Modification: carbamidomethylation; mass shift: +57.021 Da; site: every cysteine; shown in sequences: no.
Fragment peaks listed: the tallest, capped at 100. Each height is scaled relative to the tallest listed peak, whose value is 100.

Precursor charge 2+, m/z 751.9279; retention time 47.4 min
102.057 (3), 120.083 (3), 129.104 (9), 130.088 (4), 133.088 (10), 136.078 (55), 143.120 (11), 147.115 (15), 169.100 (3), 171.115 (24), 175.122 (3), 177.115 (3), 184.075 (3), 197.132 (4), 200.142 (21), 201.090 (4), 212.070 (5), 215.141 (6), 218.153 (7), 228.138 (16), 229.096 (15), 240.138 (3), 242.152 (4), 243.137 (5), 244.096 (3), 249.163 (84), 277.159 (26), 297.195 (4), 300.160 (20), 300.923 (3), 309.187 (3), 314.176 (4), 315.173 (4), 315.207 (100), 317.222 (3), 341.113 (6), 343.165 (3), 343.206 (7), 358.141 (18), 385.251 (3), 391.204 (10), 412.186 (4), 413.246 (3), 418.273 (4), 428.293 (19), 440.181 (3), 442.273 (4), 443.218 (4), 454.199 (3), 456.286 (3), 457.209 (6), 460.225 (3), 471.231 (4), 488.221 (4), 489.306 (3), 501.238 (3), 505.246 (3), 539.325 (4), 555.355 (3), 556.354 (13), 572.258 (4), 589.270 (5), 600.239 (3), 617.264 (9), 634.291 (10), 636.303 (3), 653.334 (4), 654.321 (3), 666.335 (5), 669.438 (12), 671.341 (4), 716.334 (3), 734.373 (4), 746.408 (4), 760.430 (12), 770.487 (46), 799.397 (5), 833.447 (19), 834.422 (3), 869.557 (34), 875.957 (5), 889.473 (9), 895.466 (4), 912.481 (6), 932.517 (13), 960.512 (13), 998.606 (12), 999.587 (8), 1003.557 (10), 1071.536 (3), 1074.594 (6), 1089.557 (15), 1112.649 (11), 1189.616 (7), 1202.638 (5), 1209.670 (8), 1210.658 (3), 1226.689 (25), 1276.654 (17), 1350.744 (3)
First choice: YINNEVTLQIPAK (high)
Precursor error: +18.1 ppm
From protein: D-alanine--D-alanine ligase (ddl, A0A5F0MGW6)
Taxon: Carnobacterium divergens
Observed mass: 1501.841 Da
Marked peaks:
* 102.057 = Imm-E
* 129.104 = y1-H2O
* 130.088 = y1-NH3
* 136.078 = Imm-Y
* 147.115 = y1
* 169.100 = internal PA
* 197.132 = internal TL-H2O
* 200.142 = y2-H2O
* 215.141 = internal TL
* 218.153 = y2
* 228.138 = internal IN
* 229.096 = internal NN
* 242.152 = internal LQ
* 244.096 = internal NE
* 249.163 = a2
* 277.159 = b2
* 297.195 = y3-H2O
* 315.207 = y3
* 343.165 = internal NEV
* 358.141 = internal NNE
* 391.204 = b3
* 428.293 = y4
* 442.273 = internal VTLQ
* 456.286 = internal TLQI
* 457.209 = internal NNEV
* 488.221 = b4-NH3
* 505.246 = b4
* 539.325 = y5-NH3
* 556.354 = y5
* 617.264 = b5-NH3
* 634.291 = b5
* 669.438 = y6
* 716.334 = b6-NH3
* 770.487 = y7
* 869.557 = y8
* 998.606 = y9
* 1112.649 = y10
* 1209.670 = y11-NH3
* 1226.689 = y11
Probable co-eluting peptide: VAEIEAEGDVATGIK [z=2] - b2 171.115, b3 300.160, y3 317.222, b4 413.246, y4 418.273, y8 760.430, b8 799.397, y9 889.473, y10 960.512, y11 1089.557, y12 1202.638

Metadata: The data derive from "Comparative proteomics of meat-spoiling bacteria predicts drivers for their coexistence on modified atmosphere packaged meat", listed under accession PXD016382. Proteins were subjected to digestion with trypsin. Instrument = Q Exactive HF-X; fragmentation = HCD.